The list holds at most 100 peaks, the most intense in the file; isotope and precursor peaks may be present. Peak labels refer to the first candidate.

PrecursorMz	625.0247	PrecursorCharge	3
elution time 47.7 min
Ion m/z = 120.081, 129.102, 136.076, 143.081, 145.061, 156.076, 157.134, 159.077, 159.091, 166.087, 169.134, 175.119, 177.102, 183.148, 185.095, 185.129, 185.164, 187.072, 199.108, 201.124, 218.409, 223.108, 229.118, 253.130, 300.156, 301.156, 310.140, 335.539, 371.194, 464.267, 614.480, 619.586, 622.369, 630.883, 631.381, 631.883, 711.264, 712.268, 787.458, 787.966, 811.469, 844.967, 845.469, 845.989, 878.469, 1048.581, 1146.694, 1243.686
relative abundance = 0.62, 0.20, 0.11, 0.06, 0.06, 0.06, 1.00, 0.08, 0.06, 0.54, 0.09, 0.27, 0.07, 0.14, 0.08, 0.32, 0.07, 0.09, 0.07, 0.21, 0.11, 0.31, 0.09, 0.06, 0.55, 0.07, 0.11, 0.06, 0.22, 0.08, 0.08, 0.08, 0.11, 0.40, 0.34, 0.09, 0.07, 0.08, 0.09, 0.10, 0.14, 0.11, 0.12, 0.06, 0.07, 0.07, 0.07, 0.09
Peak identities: 157.13 a2; 159.08 internal DA-CO; 175.12 y1; 185.13 b2; 187.07 internal DA; 201.12 internal ID-CO; 229.12 internal ID; 300.16 b3; 301.16 b3 13C; 371.19 b4; 622.37 y11-NH3++; 630.88 y11++; 631.38 y11++ 13C; 631.88 y11++ 13C2; 787.46 y14++; 787.97 y14++ 13C; 811.47 y7; 844.97 y15++; 845.47 y15++ 13C; 1146.69 y10-NH3
Interpretation: AIDAIEPPVRPSNKPLR (confidence 0.80) or another sequence or form (confidence 0.20)
Observed mass: 1872.052 Da

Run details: The sample: material: conidial surface peptides (trypsin shaving); medium: potato dextrose agar. The protein sample was treated with trypsin for digestion. These spectra were measured on Q Exactive HF.